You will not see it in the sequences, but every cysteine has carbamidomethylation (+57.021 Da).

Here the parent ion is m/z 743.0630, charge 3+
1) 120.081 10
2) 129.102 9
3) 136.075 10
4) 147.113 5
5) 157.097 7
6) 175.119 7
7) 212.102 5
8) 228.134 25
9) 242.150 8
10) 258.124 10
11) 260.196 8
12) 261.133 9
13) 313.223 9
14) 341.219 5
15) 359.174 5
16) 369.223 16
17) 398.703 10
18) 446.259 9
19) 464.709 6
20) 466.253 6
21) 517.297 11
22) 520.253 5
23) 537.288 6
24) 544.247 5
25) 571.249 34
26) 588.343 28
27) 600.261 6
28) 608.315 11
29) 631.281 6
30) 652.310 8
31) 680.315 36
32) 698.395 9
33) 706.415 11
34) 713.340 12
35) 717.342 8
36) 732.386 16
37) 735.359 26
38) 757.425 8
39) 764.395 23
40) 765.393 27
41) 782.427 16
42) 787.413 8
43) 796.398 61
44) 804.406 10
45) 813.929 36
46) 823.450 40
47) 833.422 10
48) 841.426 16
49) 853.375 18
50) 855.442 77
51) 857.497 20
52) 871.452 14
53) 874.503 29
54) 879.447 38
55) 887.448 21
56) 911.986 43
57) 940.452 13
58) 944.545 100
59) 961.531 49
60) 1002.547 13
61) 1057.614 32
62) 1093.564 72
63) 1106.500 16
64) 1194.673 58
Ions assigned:
ion	m/z
y1	147.11
y2	260.20
y4	446.26
y5	517.30
y10	944.55
y11	1057.61
y12	1194.67
y15^2+	764.40
y16^2+	813.93
y17^2+	887.45
b2	157.10
b3	228.13
b4	341.22
y17-CH4SO^2+	855.44
a2	129.10
a4	313.22
GAL internal	242.15
Best hit: VGALLM(+15.99)VDM(+15.99)AHISGLVAAGELK
Probability correct: 0.99
Mods: oxidation on M6 and oxidation on M9 | Theoretical neutral mass: 2226.1752 Da | Matched intensity: 34% | Cleavages seen: 13 of 21 | Stretches of unproven order: V1-G2, D8-A10, S13-A17, G19-E20

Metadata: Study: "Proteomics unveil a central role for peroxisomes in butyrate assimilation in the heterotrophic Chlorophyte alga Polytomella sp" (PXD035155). Source organism: Polytomella sp. SAG 198.80. The sample: strain: SAG 198.80; material: cells; medium: HBP medium with butyrate (1 gC/L); time: exponential growth phase. The digestion used trypsin. The spectra were recorded on Q Exactive HF.